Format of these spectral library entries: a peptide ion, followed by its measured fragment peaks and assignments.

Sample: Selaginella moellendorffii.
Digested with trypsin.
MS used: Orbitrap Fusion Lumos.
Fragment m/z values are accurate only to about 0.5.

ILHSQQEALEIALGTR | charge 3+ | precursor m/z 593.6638
333.30 | 37 y(3)
355.23 | 20
356.10 | 9
446.41 | 22 y(4)
454.55 | 7 b(8) 2+
476.53 | 6
501.58 | 6
510.38 | 6
511.13 | 8 b(9) 2+
517.49 | 18 y(5)
518.68 | 7 y(5) M+1
526.56 | 9
531.95 | 7
540.29 | 7
557.45 | 8
558.45 | 8
559.51 | 12
566.34 | 6
567.38 | 9
571.86 | 9
573.08 | 8
575.47 | 68 b(10) 2+
576.33 | 13
577.13 | 11
581.05 | 44
581.94 | 30
583.61 | 10
584.62 | 54
585.44 | 8
611.01 | 15
629.56 | 9
630.59 | 18 y(6)
632.08 | 36 b(11) 2+
633.06 | 7
653.70 | 8
658.74 | 6
667.69 | 93 b(12) 2+
668.66 | 11
690.69 | 9
709.09 | 7
710.19 | 8
711.24 | 7
712.37 | 7
713.49 | 6
714.71 | 7
715.71 | 13
716.73 | 7
724.20 | 100 b(13) 2+
725.20 | 14
738.80 | 12
739.74 | 15
743.60 | 7 b(14)-H2O 2+
752.73 | 19 b(14) 2+
759.55 | 11 y(7)
761.83 | 8
775.20 | 7
788.86 | 46
789.67 | 30
790.96 | 9
802.95 | 9
824.79 | 7
937.75 | 8
952.70 | 20
953.72 | 13
Assignment confidence: 99%

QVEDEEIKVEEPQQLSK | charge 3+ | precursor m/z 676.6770
539.10 | 14
583.66 | 14
590.16 | 35
591.38 | 39
593.64 | 31 y(10) 2+
594.71 | 16
599.51 | 17
601.67 | 20
616.86 | 25
629.04 | 14
637.32 | 14
641.37 | 28
642.41 | 26
643.85 | 49
644.49 | 30
645.33 | 25
649.93 | 43 y(11) 2+
650.82 | 44
651.98 | 23
655.67 | 22
656.63 | 25
658.63 | 55
659.52 | 58
660.43 | 17
661.72 | 44
663.01 | 24
664.60 | 72
665.36 | 65
667.29 | 66
668.17 | 77
669.33 | 14
670.76 | 50 p-H2O 3+
700.64 | 51 y(6)
701.61 | 28 y(6) M+1
712.35 | 25
713.43 | 19
714.72 | 51 y(12) 2+
743.68 | 16
768.65 | 24
779.38 | 48 y(13) 2+
780.38 | 18
792.51 | 16
825.55 | 35
826.63 | 30
827.51 | 19
829.62 | 35 y(7)
830.59 | 15 y(7) M+1
836.76 | 29 y(14) 2+
837.77 | 18
844.72 | 15
849.22 | 15
889.86 | 23
892.53 | 22
901.40 | 100 y(15) 2+
902.11 | 27
913.80 | 19
938.66 | 14
953.85 | 17
954.69 | 17
958.63 | 39 y(8)
959.71 | 25 y(8) M+1
1007.67 | 15
1051.85 | 14
1057.73 | 26 y(9)
Assignment confidence: 99%

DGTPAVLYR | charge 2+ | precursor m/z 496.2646
228.21 | 1
246.20 | 2
274.10 | 8 b(3)
281.26 | 6
282.20 | 2
338.33 | 1
359.91 | 16 y(6) 2+
360.98 | 2
378.28 | 1
401.42 | 2 y(7)-H2O 2+
410.61 | 2
447.64 | 1
451.40 | 3 y(3)
463.45 | 2
477.37 | 3
478.47 | 10
479.41 | 2
480.36 | 1
481.77 | 1
484.19 | 1
485.72 | 1
487.47 | 100 p-H2O 2+
488.42 | 4
489.79 | 2
516.39 | 1
541.34 | 2 b(6)
559.56 | 2
606.74 | 1
635.80 | 1
636.58 | 2
654.47 | 1
690.48 | 1
718.59 | 33 y(6)
719.56 | 11 y(6) M+1
720.39 | 1
819.65 | 1
Assignment confidence: 95%